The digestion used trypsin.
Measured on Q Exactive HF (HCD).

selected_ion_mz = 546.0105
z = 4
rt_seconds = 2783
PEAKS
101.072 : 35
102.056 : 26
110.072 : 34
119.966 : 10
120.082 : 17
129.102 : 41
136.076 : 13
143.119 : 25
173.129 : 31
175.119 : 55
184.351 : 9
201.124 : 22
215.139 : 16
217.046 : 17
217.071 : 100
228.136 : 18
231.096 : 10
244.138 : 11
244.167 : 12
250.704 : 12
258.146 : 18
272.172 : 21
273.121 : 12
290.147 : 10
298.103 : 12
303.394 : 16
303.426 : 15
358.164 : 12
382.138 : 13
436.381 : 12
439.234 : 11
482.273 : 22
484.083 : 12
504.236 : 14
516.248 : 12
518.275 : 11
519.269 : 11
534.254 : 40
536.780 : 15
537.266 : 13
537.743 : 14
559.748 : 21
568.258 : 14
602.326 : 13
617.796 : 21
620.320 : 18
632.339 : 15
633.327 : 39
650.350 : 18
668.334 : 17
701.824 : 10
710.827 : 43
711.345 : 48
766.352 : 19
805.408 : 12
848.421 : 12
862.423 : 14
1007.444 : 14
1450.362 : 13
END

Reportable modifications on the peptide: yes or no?
No modifications to list.

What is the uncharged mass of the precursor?
In daltons, 2180.013, from (m/z − 1.00728) × 4.

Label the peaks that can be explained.
* 175.119 = y1 +R
* 290.147 = y2 +D
* 668.334 = y5 +SYK
* 805.408 = y6 +H
* 1007.444 = y8 +DS
* 504.236 = y8^2
* 568.258 = y9^2 +Q
* 617.796 = y10^2 +V
* 710.827 = y12^2 +GE
* 258.146 = b2 +KE
* 534.254 = b4 +EF
* 633.327 = b5 +V
* 273.121 = y2-NH3
* 559.748 = y9-NH3^2
* 701.824 = y12-H2O^2
* 766.352 = y13-NH3^2
* 516.248 = b4-H2O
* 101.072 = immonium Q
* 102.056 = immonium E
* 110.072 = immonium H
* 120.082 = immonium F
* 136.076 = immonium Y

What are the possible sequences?
KEEFVQGEVQDSHSYKDR (0.99)

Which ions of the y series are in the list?
y1, y2, y5, y6, y8, y9, y10 and y12.

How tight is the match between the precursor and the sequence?
Calculated m/z 546.0106 implies an error of -0.2 ppm.